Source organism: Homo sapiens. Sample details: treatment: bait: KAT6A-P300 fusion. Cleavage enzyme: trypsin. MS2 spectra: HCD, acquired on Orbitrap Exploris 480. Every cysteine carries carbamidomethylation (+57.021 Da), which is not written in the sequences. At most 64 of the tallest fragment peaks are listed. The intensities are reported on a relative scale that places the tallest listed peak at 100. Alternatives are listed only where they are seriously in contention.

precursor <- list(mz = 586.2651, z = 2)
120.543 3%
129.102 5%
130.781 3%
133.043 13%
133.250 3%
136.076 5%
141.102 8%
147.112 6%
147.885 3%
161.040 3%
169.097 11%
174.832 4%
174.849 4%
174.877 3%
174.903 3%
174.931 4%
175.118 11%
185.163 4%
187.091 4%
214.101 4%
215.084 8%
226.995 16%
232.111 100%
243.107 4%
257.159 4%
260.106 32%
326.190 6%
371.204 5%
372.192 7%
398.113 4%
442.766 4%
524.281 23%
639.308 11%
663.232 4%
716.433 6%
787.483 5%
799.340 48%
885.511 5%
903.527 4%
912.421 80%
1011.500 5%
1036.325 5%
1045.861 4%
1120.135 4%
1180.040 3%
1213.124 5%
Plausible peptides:
1. CVICDSYVR [0.99]
Modifications: only the fixed ones
Formula: C48H78N14O16S2
Calculated mass: 1170.5162 Da
Matched intensity: 65%
Source protein: PHD finger-like domain-containing protein 5A (PHF5A, Q7RTV0)
Taxon: Homo sapiens
Neutral mass: 1170.516 Da
Peak identities: 133.043 a1, 136.076 Imm-Y, 175.118 y1, 232.111 a2, 257.159 y2-NH3, 260.106 b2, 524.281 y4, 639.308 y5, 799.340 y6, 912.421 y7